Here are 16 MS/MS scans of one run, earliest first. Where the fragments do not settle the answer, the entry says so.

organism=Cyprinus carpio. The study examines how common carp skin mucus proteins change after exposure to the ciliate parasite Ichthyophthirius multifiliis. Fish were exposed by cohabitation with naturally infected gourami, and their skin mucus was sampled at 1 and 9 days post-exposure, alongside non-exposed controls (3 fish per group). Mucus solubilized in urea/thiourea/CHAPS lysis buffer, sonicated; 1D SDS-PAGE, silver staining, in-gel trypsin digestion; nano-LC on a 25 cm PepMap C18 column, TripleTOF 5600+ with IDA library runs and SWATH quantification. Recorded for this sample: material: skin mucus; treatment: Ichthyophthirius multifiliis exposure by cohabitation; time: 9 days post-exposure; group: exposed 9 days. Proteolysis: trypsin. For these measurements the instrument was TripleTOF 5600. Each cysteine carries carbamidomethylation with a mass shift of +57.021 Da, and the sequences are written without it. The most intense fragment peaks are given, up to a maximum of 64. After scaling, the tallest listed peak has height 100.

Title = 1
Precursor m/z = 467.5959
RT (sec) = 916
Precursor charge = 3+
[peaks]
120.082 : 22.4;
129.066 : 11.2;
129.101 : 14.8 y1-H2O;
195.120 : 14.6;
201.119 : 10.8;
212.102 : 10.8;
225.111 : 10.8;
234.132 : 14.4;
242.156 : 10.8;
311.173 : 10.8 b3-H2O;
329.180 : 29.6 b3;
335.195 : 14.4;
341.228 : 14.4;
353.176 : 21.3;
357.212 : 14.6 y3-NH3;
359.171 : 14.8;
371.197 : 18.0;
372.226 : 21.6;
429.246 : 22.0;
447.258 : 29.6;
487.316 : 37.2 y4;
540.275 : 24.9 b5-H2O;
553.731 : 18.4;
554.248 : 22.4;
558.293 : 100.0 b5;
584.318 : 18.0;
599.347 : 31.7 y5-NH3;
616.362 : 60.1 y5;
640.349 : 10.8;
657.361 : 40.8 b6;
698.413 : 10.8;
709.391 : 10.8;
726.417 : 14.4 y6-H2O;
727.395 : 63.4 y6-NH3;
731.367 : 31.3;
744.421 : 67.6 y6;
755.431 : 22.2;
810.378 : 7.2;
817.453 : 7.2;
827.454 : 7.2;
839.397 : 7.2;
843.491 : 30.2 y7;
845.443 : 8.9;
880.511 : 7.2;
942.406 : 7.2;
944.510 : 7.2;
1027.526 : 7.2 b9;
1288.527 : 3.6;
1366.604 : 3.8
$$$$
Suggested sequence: KAETQVQELQVK (confidence 0.99)

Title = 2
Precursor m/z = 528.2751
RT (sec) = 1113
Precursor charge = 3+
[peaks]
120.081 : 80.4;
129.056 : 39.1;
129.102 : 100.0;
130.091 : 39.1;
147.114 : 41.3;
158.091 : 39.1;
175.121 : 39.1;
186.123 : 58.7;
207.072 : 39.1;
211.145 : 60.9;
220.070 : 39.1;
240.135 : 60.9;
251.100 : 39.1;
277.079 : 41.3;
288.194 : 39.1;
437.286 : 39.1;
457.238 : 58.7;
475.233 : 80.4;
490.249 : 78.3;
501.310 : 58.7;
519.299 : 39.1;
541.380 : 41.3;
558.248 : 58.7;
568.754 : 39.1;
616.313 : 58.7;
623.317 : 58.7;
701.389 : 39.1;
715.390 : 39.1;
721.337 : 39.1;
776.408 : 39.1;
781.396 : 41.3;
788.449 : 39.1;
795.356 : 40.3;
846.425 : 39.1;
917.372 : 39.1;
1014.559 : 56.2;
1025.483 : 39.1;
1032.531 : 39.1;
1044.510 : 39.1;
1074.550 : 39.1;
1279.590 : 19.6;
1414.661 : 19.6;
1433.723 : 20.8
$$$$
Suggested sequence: unknown

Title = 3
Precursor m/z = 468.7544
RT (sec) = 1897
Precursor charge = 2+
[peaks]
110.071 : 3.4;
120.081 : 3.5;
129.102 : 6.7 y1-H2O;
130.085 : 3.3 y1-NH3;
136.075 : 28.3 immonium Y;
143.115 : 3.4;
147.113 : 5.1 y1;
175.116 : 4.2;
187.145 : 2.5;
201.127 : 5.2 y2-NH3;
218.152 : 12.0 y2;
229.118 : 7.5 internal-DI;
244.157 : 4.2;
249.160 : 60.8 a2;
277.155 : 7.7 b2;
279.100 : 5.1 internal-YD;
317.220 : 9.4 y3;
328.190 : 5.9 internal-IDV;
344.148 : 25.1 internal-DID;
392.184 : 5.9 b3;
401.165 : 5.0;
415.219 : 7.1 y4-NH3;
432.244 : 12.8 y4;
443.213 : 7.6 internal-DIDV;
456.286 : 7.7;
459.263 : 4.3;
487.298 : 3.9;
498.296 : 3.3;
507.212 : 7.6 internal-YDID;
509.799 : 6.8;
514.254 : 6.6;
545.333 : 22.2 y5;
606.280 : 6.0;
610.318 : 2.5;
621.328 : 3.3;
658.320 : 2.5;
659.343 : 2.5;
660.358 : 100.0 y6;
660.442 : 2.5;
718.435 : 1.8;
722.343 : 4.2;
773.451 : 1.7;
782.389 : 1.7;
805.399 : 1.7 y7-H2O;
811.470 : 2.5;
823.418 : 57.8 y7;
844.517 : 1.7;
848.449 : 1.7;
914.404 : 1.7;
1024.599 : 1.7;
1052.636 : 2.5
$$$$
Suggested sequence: LYDIDVAK (confidence 0.99)

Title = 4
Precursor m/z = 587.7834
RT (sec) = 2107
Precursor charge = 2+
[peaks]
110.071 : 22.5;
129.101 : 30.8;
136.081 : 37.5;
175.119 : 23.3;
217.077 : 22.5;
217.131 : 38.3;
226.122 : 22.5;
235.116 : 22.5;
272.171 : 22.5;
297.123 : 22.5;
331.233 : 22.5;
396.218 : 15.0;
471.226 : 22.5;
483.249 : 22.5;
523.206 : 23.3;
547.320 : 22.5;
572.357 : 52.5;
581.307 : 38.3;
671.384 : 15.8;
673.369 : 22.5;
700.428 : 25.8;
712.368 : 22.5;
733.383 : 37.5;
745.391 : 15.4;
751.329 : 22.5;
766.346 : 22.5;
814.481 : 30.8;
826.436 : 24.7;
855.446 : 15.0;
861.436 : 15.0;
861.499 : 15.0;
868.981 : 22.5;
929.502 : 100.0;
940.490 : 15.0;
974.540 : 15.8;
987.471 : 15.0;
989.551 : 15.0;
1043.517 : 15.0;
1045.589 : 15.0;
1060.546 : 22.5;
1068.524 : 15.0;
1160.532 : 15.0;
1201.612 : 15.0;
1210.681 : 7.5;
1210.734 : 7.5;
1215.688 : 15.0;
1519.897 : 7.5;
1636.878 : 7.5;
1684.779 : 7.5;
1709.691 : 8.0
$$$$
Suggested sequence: not identified

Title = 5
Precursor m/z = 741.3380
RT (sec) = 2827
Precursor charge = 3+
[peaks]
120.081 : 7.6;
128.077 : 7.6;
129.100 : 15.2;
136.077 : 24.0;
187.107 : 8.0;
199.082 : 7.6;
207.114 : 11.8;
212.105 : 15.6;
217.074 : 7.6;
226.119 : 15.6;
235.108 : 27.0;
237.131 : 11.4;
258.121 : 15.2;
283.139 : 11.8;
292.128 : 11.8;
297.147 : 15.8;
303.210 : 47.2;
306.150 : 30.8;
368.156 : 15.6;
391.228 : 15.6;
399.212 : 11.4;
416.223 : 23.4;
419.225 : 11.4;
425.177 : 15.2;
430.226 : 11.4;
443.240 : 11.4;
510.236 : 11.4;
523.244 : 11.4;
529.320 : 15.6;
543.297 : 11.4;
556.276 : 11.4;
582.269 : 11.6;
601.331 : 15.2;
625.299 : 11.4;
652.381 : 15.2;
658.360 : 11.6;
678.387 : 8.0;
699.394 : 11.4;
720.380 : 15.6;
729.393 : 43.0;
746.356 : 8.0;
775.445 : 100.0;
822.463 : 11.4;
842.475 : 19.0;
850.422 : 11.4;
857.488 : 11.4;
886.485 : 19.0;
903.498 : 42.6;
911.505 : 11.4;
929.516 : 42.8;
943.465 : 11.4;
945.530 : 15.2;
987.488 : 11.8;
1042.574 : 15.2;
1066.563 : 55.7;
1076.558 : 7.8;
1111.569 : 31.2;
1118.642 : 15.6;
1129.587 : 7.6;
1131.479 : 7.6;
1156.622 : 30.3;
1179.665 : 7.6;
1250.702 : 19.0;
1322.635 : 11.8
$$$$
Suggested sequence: none found

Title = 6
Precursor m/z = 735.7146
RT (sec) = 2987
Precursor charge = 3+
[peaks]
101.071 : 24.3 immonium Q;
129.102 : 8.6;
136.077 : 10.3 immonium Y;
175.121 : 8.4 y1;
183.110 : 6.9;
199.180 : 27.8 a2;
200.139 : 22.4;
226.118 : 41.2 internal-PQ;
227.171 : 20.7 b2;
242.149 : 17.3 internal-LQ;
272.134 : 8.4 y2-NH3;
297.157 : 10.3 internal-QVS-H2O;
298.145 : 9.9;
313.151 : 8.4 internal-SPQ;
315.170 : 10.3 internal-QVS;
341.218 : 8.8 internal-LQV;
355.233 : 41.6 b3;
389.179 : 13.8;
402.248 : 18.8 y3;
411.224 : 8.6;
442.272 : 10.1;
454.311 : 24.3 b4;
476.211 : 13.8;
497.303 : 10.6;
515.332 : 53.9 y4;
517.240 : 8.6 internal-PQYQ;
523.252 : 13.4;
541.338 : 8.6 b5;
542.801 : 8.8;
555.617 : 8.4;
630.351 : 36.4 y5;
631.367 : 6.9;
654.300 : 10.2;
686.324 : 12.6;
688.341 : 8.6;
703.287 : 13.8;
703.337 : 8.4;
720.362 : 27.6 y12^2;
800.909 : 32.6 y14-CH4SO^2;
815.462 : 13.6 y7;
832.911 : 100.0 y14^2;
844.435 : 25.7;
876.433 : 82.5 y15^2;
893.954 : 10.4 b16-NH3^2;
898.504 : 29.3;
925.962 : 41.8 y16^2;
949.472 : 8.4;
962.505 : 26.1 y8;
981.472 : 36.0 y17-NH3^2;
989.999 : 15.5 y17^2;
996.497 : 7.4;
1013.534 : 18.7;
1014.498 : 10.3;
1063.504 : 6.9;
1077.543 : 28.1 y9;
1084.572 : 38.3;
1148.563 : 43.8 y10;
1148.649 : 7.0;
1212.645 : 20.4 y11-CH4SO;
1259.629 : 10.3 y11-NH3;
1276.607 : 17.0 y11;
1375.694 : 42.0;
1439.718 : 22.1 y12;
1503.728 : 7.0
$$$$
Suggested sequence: LLQVSPQYQADM(ox)GKDLLNR (confidence 0.99)

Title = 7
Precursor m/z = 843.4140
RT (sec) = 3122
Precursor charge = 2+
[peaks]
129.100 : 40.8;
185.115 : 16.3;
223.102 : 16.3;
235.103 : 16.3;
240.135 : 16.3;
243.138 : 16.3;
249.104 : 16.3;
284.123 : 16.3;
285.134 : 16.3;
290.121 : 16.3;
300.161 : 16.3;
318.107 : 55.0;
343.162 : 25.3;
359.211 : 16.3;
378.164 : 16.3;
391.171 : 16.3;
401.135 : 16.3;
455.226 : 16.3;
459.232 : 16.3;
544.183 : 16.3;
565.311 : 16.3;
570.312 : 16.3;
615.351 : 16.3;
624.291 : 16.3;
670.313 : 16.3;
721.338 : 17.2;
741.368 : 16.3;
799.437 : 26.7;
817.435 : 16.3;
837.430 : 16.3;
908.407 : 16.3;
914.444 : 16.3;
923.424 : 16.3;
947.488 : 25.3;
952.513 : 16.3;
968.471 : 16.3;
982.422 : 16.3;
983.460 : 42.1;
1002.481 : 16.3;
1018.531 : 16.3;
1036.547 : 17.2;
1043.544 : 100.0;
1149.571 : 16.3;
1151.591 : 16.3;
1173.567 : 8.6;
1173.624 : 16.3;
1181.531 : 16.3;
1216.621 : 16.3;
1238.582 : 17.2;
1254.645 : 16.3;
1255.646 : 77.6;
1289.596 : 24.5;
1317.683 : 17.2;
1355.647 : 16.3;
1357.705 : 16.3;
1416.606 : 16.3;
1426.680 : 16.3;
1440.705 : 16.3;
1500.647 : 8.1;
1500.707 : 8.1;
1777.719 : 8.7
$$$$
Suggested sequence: unassigned

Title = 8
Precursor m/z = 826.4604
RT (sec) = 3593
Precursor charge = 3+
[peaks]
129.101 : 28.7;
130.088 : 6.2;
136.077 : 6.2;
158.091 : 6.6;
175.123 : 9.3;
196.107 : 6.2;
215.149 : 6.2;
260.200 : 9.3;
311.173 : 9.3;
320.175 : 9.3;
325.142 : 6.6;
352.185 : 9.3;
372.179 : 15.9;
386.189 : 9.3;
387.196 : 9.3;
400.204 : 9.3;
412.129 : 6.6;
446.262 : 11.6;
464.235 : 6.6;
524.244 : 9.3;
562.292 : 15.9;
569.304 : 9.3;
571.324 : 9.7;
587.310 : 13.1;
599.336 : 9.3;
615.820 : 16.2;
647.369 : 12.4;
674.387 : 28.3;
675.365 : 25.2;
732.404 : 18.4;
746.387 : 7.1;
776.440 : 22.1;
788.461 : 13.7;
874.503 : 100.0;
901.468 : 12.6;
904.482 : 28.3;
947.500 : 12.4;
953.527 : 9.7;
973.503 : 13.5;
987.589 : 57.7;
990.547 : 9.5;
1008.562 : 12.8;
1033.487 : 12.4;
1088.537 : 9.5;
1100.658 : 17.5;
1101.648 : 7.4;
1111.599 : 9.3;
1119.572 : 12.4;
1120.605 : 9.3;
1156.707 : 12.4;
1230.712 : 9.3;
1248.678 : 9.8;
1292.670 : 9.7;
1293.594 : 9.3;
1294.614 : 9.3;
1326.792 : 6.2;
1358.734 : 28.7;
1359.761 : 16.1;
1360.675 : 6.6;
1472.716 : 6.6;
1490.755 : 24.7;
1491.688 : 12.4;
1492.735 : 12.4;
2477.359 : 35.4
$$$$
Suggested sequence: unknown

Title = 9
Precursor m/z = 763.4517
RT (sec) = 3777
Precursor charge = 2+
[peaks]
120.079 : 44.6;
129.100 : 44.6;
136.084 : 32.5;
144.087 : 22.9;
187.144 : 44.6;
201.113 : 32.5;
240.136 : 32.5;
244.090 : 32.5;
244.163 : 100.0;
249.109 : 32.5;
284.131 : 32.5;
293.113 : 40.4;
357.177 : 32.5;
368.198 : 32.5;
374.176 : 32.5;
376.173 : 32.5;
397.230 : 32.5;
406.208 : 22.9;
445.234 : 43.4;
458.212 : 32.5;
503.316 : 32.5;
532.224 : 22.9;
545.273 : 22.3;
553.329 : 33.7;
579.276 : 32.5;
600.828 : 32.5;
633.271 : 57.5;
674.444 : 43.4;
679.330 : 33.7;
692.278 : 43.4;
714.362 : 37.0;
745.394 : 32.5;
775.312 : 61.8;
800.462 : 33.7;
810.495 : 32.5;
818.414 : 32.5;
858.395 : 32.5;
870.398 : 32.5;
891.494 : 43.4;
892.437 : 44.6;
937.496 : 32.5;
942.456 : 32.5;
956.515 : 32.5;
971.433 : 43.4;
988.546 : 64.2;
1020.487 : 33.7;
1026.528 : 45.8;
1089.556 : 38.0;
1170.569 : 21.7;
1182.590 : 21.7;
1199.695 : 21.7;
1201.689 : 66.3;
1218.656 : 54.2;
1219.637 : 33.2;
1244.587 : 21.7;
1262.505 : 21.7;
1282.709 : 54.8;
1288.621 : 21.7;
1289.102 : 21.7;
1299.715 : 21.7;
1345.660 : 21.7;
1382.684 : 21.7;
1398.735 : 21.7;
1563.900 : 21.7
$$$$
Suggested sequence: unidentified

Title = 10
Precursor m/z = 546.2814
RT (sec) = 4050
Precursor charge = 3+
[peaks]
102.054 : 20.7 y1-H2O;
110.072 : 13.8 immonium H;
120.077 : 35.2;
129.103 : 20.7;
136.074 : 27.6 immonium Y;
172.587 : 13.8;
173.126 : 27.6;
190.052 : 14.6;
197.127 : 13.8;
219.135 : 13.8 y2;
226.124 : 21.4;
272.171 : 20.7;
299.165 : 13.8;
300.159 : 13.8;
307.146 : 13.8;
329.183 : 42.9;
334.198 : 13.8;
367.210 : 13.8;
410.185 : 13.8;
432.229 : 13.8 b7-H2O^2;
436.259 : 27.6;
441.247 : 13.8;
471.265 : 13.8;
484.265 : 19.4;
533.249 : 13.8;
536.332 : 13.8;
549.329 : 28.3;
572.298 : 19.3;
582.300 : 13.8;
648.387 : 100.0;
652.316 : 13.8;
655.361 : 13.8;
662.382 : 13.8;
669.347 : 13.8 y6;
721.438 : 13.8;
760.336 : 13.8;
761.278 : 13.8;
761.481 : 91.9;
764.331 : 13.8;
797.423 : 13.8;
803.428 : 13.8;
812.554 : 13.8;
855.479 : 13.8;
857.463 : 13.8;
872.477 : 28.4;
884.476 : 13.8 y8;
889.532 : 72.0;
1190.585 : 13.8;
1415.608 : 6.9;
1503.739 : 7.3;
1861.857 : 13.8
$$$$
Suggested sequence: KIQDHMKSSYSIVT (confidence 0.60)

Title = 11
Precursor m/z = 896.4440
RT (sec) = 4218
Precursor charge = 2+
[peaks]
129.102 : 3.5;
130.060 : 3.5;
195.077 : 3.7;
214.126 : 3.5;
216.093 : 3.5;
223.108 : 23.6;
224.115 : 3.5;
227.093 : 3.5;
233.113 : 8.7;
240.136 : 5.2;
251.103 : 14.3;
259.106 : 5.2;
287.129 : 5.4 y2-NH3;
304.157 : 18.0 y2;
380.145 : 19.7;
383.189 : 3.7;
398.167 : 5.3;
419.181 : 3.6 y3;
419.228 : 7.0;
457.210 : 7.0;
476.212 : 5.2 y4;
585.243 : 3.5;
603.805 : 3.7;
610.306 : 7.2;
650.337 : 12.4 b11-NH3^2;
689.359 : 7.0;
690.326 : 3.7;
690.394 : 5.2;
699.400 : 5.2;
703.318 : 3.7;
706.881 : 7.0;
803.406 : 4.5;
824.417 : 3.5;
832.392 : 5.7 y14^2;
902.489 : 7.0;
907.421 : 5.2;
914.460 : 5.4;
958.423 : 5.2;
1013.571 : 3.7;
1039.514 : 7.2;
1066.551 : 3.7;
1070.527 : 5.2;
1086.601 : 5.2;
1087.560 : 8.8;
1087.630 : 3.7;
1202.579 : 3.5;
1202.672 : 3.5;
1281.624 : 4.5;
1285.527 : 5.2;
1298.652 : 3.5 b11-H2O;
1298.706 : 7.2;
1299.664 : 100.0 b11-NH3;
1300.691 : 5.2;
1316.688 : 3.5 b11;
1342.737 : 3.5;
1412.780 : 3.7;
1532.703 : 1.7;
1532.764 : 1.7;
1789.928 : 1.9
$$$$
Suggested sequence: KRWNGGILYNNGDER (confidence 0.45)

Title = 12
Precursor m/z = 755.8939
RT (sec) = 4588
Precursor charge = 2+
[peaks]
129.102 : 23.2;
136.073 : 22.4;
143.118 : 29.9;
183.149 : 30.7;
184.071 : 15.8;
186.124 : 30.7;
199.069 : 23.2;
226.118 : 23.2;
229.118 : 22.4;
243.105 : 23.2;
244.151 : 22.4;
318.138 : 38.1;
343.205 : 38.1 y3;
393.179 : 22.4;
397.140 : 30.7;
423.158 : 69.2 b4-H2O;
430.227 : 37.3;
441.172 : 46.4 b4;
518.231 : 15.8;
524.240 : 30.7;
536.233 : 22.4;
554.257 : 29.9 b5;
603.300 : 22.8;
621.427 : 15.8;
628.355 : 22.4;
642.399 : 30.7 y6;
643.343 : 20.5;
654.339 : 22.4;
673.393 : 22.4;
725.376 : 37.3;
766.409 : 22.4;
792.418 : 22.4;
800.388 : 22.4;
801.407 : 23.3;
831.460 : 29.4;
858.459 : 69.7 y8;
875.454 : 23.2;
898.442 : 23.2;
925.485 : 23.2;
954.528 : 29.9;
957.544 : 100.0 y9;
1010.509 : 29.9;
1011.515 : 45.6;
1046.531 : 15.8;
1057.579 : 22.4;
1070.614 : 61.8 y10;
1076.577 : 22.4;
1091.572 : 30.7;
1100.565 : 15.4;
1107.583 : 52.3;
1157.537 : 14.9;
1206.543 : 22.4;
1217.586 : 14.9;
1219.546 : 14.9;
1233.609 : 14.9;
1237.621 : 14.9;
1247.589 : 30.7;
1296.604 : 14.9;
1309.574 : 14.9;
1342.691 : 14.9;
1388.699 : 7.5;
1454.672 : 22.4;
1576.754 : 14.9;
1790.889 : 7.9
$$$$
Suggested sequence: (pyro)-QNNTIVDTVLSAPR (confidence 0.90)

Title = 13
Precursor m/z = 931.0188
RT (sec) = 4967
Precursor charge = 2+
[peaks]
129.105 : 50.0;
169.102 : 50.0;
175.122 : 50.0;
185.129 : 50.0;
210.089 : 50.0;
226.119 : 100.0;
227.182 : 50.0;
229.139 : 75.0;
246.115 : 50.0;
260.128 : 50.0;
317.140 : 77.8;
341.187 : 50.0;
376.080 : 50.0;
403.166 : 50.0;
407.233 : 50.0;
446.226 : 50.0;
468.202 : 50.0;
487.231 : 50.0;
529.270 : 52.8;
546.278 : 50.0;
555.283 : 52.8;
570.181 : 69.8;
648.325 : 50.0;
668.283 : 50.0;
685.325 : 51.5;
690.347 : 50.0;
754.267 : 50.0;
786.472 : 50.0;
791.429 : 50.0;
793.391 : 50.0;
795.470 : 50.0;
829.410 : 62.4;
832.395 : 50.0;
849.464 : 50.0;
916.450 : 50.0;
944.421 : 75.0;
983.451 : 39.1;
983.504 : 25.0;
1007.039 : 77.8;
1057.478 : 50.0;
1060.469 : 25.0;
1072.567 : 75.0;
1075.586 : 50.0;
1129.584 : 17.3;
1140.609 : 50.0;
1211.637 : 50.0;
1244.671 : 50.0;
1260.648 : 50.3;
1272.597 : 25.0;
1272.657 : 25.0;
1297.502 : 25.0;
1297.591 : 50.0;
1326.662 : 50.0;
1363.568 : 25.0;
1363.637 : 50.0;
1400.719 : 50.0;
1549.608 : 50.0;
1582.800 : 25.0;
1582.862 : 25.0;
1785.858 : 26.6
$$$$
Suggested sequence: unknown

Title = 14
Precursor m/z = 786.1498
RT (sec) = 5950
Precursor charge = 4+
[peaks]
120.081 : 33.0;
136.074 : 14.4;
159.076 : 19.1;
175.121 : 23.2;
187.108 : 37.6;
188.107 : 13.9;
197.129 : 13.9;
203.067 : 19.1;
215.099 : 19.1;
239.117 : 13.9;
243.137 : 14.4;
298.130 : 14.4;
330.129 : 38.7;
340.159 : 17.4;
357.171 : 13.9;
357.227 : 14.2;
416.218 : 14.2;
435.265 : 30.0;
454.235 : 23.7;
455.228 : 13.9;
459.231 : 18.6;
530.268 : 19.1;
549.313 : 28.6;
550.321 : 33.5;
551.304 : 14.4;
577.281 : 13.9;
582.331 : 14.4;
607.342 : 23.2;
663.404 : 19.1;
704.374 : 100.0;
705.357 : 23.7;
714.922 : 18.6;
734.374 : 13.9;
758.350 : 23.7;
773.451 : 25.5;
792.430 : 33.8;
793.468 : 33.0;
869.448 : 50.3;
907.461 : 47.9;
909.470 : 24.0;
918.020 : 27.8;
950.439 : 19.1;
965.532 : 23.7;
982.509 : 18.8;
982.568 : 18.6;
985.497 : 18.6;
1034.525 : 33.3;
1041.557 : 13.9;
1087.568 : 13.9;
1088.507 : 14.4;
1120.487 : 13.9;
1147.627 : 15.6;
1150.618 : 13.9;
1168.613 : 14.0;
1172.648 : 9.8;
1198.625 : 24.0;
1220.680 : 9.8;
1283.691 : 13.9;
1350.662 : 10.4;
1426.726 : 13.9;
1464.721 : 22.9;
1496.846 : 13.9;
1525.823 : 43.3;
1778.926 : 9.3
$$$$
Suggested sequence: unassigned

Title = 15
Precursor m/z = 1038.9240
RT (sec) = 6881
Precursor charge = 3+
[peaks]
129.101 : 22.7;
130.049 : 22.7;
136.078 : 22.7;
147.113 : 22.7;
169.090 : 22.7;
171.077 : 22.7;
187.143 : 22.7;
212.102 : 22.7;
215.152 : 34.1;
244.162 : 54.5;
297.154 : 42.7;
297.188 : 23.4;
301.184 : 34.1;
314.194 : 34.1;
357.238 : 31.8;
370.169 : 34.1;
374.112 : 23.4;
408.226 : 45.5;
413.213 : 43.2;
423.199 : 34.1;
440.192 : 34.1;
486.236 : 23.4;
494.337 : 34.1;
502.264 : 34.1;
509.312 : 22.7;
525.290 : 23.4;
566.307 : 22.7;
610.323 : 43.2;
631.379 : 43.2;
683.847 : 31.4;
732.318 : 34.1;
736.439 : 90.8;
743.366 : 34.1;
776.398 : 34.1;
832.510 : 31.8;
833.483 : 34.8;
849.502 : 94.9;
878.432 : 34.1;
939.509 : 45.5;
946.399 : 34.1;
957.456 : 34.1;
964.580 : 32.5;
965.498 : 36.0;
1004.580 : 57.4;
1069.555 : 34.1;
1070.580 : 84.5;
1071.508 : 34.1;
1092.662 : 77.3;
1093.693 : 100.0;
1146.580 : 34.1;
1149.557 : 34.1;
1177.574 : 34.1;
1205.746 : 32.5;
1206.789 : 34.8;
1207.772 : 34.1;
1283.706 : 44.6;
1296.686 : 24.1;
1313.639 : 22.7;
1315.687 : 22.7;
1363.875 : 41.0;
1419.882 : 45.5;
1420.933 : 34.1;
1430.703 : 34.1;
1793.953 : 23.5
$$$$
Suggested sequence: no confident match

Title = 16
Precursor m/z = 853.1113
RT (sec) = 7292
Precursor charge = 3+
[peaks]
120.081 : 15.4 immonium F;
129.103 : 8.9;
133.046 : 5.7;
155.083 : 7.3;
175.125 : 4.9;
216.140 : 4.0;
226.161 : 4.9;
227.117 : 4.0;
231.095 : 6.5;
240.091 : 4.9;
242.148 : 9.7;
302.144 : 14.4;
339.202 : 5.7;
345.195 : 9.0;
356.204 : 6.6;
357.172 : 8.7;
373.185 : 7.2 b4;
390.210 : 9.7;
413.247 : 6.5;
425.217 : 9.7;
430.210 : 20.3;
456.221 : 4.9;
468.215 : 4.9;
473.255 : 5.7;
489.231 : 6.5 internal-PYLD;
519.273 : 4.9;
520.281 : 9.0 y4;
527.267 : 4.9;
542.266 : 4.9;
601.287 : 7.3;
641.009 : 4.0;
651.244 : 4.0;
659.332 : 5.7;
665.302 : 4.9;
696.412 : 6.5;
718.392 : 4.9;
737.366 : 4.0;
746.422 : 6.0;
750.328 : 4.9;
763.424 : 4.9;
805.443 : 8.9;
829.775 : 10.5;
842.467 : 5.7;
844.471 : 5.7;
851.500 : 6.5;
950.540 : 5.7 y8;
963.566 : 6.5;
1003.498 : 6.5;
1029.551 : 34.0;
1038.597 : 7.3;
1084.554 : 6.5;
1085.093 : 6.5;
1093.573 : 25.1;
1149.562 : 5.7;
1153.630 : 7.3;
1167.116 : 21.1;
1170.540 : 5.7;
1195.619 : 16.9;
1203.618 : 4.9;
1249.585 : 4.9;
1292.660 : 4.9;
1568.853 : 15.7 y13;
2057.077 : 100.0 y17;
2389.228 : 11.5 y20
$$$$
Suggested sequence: APGFQPYLDFLRDSVFLAFPTR (confidence 0.70)